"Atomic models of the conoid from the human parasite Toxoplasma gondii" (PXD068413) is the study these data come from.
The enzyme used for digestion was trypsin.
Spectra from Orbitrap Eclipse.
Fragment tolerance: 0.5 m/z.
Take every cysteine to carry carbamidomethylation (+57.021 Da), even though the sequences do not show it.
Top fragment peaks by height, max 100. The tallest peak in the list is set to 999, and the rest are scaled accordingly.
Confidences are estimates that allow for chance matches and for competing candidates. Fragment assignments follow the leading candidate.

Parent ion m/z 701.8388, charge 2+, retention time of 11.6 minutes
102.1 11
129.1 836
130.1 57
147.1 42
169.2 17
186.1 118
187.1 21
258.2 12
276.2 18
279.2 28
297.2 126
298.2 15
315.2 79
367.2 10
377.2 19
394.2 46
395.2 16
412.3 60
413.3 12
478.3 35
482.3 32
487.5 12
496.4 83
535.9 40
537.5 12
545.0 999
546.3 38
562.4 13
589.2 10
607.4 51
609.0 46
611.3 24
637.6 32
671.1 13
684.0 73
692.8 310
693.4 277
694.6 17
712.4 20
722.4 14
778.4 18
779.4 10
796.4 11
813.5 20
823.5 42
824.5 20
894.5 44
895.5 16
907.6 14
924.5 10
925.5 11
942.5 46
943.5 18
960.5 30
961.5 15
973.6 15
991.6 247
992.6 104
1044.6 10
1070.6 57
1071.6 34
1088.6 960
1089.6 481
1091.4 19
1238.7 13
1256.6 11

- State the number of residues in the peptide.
  13 residues long.

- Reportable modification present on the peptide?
  No reportable modification.

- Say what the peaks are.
    147.1 y_1 +K
  478.3 y_4 +TTE
  607.4 y_5 +E
  823.5 y_7 +TD
  894.5 y_8 +A
  991.6 y_9 +P
  496.4 y_9 2+
  1088.6 y_10 +P
  545.0 y_10 2+
  609.0 y_11 2+ +K
  637.6 y_12 2+ +G
  315.2 b_3 +EGK
  412.3 b_4 +P
  796.4 b_8
  925.5 b_9 +E
  129.1 y_1-H2O
  1070.6 y_10-H2O
  535.9 y_10-H2O 2+
  297.2 b_3-H2O
  394.2 b_4-H2O
  692.8 precursor-H2O 2+
  413.3 b_4 isotope
  824.5 y_7 isotope
  895.5 y_8 isotope
  992.6 y_9 isotope
  1089.6 y_10 isotope

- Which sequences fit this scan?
  EGKPPATDETTEK, 99%

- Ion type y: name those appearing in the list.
  y1, y4, y5, y7, y8, y9, y10, y11 and y12.

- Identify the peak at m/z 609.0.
  m/z 609.0 is assigned as y_11 2+, that is, the last 11 residues (KPPATDETTEK), charge 2+.

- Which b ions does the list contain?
  b3, b4, b8 and b9.

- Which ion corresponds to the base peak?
  The signal at m/z 545.0 is annotated y_10 2+: the last 10 residues (PPATDETTEK), charge 2+.